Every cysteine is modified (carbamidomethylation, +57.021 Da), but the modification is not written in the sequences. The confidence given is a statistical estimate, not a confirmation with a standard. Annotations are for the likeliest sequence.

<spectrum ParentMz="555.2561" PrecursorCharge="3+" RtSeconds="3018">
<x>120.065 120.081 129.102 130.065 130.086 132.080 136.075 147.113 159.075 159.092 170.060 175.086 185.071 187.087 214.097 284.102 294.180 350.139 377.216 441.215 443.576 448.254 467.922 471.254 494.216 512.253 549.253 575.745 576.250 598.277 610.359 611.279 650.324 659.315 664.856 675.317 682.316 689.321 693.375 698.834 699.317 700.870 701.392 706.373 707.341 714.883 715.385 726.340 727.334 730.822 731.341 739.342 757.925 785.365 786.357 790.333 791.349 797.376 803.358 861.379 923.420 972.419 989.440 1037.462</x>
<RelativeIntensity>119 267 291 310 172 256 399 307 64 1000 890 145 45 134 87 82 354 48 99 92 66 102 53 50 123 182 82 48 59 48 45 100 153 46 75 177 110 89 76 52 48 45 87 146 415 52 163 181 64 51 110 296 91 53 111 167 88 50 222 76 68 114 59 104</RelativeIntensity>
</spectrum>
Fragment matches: 120.081 imm. F | 129.102 y1-18 | 130.086 y1-17 | 136.075 imm. Y | 147.113 y1 | 159.092 imm. W | 284.102 b2-17 | 294.180 y2 | 377.216 y3-64 | 441.215 y3 | 448.254 y4-64 | 512.253 y4 | 549.253 parent-18(3+) | 598.277 b5-17 | 675.317 y5 | 682.316 y12(2+) | 707.341 y13-64(2+) | 726.340 y6-64 | 730.822 y13-17(2+) | 739.342 y13(2+) | 785.365 b7-18 | 786.357 b7-17 | 790.333 y6 | 797.376 y7-64 | 861.379 y7 | 972.419 b9-17 | 989.440 b9
Interpretation: WNGRTSTADYAM[Oxidation]FK
Probability correct: 0.99
Mods: oxidation on M12 | Species: Homo sapiens | Termini: one end was not made by the enzyme | Order taken from the database: G3-T7

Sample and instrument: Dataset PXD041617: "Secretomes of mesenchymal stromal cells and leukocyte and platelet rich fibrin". The sample was obtained from Homo sapiens. Recorded for this sample: material: L-PRF conditioned medium; extract: conditioned medium, 3 kDa ultrafiltration. The protease used was trypsin. Spectra from LTQ Orbitrap Elite, fragmentation method HCD.